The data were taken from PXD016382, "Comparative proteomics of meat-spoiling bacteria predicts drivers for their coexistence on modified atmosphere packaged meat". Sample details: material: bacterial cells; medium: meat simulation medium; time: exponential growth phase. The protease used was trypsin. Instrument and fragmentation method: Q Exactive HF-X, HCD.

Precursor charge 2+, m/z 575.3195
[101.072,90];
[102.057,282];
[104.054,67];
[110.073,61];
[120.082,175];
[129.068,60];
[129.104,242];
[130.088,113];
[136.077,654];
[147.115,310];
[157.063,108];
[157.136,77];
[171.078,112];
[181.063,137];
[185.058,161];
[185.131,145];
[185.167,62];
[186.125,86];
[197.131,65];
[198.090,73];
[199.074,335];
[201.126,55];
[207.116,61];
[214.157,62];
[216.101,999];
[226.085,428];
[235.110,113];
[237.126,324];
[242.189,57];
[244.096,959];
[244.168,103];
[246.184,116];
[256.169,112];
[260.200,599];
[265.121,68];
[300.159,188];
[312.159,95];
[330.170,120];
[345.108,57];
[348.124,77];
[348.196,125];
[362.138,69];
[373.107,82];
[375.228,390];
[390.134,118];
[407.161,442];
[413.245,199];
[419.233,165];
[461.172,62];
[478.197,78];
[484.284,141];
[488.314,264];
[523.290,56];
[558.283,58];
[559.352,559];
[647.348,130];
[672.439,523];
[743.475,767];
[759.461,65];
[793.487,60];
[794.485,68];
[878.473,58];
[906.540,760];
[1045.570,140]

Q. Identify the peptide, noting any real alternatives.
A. NEYALAIDLK - almost certain

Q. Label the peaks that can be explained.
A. {"102.057": "imm(E)", "129.104": "y1-18", "130.088": "y1-17", "136.077": "imm(Y)", "147.115": "y1", "157.136": "internal AL-28", "185.131": "internal AL", "207.116": "internal YA-28", "216.101": "a2", "226.085": "b2-18", "235.110": "internal YA", "242.189": "y2-18", "244.096": "b2", "256.169": "internal ALA", "260.200": "y2", "300.159": "internal AID", "348.196": "internal YAL", "375.228": "y3", "390.134": "b3-17", "407.161": "b3", "413.245": "internal LAID", "419.233": "internal YALA", "461.172": "b4-17", "478.197": "b4", "488.314": "y4", "559.352": "y5", "672.439": "y6", "743.475": "y7", "906.540": "y8"}

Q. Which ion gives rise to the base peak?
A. Ion: a2. m/z: 216.101. Corresponds to the first 2 residues (NE), charge 1+, minus CO.

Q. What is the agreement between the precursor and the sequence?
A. Against the calculated m/z of 575.3111, the error is +14.5 ppm.